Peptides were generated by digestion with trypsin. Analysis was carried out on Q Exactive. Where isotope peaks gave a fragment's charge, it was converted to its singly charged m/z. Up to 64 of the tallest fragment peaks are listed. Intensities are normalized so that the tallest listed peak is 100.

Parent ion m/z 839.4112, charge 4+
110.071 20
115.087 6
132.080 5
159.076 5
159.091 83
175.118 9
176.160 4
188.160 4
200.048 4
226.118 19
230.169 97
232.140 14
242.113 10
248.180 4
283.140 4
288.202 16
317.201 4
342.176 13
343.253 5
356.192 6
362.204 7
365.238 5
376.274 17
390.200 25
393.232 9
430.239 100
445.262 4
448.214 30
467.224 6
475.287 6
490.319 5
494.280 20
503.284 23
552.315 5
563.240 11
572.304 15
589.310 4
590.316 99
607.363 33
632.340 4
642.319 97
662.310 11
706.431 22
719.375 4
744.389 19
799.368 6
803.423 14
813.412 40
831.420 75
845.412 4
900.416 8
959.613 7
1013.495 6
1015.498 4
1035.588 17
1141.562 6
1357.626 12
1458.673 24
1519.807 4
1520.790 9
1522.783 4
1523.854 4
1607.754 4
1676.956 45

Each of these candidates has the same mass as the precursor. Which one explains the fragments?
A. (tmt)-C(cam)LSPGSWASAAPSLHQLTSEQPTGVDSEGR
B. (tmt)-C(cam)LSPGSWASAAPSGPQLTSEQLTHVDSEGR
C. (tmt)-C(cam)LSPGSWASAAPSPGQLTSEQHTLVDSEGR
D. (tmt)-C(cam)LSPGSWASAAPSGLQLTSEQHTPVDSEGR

B

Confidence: very strong, 99%
Matched peaks: {"110.071": "imm H", "159.076": "internal AS", "159.091": "imm W", "175.118": "y1", "226.118": "internal PQ", "230.169": "tag ion", "232.140": "y2", "242.113": "internal SPG", "283.140": "internal GPQ", "362.204": "a1", "390.200": "b1", "448.214": "y4", "467.224": "internal PSGPQ", "475.287": "a2", "503.284": "b2", "563.240": "y5", "572.304": "b3-H2O", "590.316": "b3", "662.310": "y6", "744.389": "b5", "799.368": "y7", "803.423": "a6", "813.412": "b6-H2O", "831.420": "b6", "900.416": "y8", "1013.495": "y9", "1141.562": "y10", "1357.626": "y12", "1458.673": "y13"}